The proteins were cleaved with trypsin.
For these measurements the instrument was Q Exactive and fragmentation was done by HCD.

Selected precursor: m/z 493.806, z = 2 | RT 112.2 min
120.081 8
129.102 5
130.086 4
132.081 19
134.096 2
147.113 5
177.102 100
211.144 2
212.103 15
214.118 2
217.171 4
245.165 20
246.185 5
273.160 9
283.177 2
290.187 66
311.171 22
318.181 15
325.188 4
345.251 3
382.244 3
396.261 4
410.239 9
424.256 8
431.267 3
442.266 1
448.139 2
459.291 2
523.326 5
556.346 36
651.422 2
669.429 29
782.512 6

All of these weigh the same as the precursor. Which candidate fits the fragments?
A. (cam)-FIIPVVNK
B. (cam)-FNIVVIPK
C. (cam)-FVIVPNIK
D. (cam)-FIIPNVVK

Selected: D, (cam)-FIIPNVVK. Matches (b and y ions) = 7 for A, 2 for B, 2 for C and 9 for D.

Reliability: 85%
Ion assignments: 120.081 immonium F | 129.102 y1-H2O | 130.086 y1-NH3 | 147.113 y1 | 177.102 a1 | 211.144 int IP | 212.103 int PN | 214.118 int NV | 246.185 y2 | 290.187 a2 | 311.171 int PNV | 318.181 b2 | 325.188 int IPN | 345.251 y3 | 410.239 int PNVV | 424.256 int IPNV | 431.267 b3 | 442.266 y4-NH3 | 459.291 y4 | 556.346 y5 | 669.429 y6 | 782.512 y7